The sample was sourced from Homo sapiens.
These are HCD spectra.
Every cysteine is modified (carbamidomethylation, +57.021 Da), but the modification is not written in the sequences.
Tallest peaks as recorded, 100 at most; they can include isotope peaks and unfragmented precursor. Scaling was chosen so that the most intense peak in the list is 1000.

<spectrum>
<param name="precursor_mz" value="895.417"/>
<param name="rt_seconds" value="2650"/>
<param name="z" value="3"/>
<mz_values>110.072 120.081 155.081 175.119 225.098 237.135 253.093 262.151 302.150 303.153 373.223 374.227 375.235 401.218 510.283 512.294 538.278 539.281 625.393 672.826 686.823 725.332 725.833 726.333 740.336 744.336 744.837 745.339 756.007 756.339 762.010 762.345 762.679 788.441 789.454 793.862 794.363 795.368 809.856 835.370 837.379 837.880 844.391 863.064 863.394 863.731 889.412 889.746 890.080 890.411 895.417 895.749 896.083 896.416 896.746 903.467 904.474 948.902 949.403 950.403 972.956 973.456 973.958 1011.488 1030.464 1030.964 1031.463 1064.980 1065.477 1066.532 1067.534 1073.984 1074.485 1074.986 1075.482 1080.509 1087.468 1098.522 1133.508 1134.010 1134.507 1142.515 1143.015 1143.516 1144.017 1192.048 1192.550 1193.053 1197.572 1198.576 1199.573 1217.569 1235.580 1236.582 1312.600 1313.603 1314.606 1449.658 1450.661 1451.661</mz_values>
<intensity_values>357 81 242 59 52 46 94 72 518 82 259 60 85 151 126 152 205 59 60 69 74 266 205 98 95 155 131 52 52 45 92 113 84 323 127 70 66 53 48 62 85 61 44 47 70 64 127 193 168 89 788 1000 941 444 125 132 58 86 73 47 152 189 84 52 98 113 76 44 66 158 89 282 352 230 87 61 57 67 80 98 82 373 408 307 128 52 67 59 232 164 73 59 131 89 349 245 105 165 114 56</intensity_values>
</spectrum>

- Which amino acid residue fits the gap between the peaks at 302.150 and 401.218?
  Difference 99.068, in line with valine (V) (residue mass 99.068).

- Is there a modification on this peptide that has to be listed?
  No, nothing to report.

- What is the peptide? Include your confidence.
  PGFVHSDGTISHHDMYDYLHLSR
Probability: 0.99
Runners-up: -

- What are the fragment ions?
  895.749 p+++ isotope; 896.083 p+++ 2nd isotope; 895.417 p+++; 302.150 b(3); 896.416 p+++ 3rd isotope; 1143.015 y(19)++ isotope; 1142.515 y(19)++; 110.072 Imm-H; 1074.485 y(18)++ isotope; 1312.600 y(10); 788.441 y(6); 1143.516 y(19)++ 2nd isotope; 1073.984 y(18)++; 725.332 y(11)++; 373.223 a(4); 1313.603 y(10) isotope; 155.081 b(2); 1197.572 y(9); 1074.986 y(18)++ 2nd isotope; 725.833 y(11)++ isotope; 538.278 b(5); 889.746 p-H2O+++ isotope; 973.456 y(16)++ isotope; 890.080 p-H2O+++ 2nd isotope; 1449.658 y(11); 1198.576 y(9) isotope; 1066.532 y(8); 744.336 b(14)++; 512.294 y(4); 972.956 y(16)++; 401.218 b(4); 903.467 y(7); 1235.580 b(12); 744.837 b(14)++ isotope; 1144.017 y(19)++ 3rd isotope; 889.412 p-H2O+++; 510.283 a(5); 1450.661 y(11) isotope; 1030.964 y(17)++ isotope; 1314.606 y(10) 2nd isotope; 1134.010 y(19)-H2O++ isotope; 1030.464 y(17)++; 726.333 y(11)++ 2nd isotope; 740.336 b(7); 253.093 int(HD); 890.411 p-H2O+++ 3rd isotope; 1236.582 b(12) isotope; 1067.534 y(8) isotope; 1075.482 y(18)++ 3rd isotope; 948.902 b(17)++; 837.379 y(13)++; 375.235 y(3); 973.958 y(16)++ 2nd isotope; 303.153 b(3) isotope; 1134.507 y(19)-H2O++ 2nd isotope; 120.081 Imm-F; 1133.508 y(19)-H2O++; 1031.463 y(17)++ 2nd isotope; 686.823 b(13)++; 1199.573 y(9) 2nd isotope; 949.403 b(17)++ isotope; 262.151 y(2); 793.862 y(12)++; 863.394 y(22)+++ isotope; 1098.522 b(11); 1192.550 y(20)++ isotope; 794.363 y(12)++ isotope; 1065.477 y(18)-NH3++; 863.731 y(22)+++ 2nd isotope; 837.880 y(13)++ isotope; 1080.509 b(11)-H2O; 374.227 a(4) isotope; 1217.569 b(12)-H2O; 1193.053 y(20)++ 2nd isotope; 539.281 b(5) isotope; 175.119 y(1); 904.474 y(7) isotope; 1451.661 y(11) 2nd isotope; 745.339 b(14)++ 2nd isotope; 1011.488 b(10); 225.098 int(HS); 1192.048 y(20)++; 809.856 b(15)++; 863.064 y(22)+++; 237.135 int(VH); 1064.980 y(18)-H2O++